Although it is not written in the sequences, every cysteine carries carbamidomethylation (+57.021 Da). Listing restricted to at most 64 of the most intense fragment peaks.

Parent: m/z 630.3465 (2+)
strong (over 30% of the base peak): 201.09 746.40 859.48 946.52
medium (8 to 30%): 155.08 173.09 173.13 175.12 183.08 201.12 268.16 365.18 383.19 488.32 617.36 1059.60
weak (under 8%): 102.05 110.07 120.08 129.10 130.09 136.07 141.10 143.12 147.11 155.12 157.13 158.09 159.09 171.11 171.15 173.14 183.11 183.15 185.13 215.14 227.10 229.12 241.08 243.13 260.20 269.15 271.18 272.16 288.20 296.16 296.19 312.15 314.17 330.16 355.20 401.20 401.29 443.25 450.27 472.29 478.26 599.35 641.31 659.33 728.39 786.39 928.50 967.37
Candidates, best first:
  EAISLEESLIR | confident
Modifications: none | Chemical formula: C54H94N14O20 | Matched intensity: 82% | Order not fixed by the main ion series: E1-A2
Assignments:
y1+: 175.12
y2+: 288.20
y3+: 401.29
y4+: 488.32
y5+: 617.36
y6+: 746.40
y7+: 859.48
y8+: 946.52
y9+: 1059.60
b2+: 201.09
b3+: 314.17
b4+: 401.20
y1-NH3+: 158.09
y2-NH3+: 271.18
y5-H2O+: 599.35
y6-H2O+: 728.39
y8-H2O+: 928.50
b2-H2O+: 183.08
b3-H2O+: 296.16
b4-H2O+: 383.19
a1+: 102.05
a2+: 173.09
internal AI-CO: 157.13
internal IS-CO: 173.13
internal IS-H2O: 183.11
internal AI: 185.13
internal IS: 201.12
internal LE-CO: 215.14
internal LE: 243.13
internal AIS: 272.16
internal SLE-H2O: 312.15
internal SLE: 330.16
internal ISLE: 443.25

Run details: Conditions of this sample: organism: Arabidopsis thaliana; strain: Col-0; material: purified chloroplasts from rosette leaves; time: about 9 weeks after sowing; medium: potting mix, short day (10 h light); extract: PreOmics iST lysis, S-trap tryptic digest. The digest was prepared with trypsin. Recorded with HCD fragmentation (instrument: Q Exactive HF).